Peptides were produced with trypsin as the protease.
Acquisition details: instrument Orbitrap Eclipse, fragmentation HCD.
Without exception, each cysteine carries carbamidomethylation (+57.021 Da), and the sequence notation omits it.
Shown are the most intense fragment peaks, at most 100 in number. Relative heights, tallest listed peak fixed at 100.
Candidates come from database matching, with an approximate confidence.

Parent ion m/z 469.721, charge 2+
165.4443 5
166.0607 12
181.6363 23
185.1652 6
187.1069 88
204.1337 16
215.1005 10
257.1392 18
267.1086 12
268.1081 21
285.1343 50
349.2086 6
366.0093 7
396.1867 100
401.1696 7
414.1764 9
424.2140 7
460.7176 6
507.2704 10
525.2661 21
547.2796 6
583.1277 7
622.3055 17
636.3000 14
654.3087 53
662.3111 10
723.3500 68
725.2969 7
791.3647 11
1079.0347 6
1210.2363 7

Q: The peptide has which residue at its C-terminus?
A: Lysine, i.e. K.

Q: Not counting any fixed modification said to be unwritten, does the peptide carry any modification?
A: Nope.

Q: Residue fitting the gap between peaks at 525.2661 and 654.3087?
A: The residue mass of glutamate (E) is 129.0426, which matches the gap of 129.0426.

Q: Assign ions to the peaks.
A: {"y2-NH3": 187.1069, "y2": 204.1337, "a2": 257.1392, "HE internal": 267.1086, "b2": 285.1343, "y7(2+)": 396.1867, "b3": 414.1764, "y4": 424.2140, "parent-H2O(2+)": 460.7176, "y5": 525.2661, "y6-H2O": 636.3000, "y6": 654.3087, "y7": 791.3647}

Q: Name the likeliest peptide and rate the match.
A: FHETGYGK
Probability correct: 0.99

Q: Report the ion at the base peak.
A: m/z 396.1867 is labelled y7(2+), which refers to the last 7 residues (HETGYGK), charge 2+.

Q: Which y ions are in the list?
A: y2, y4, y5, y6 and y7.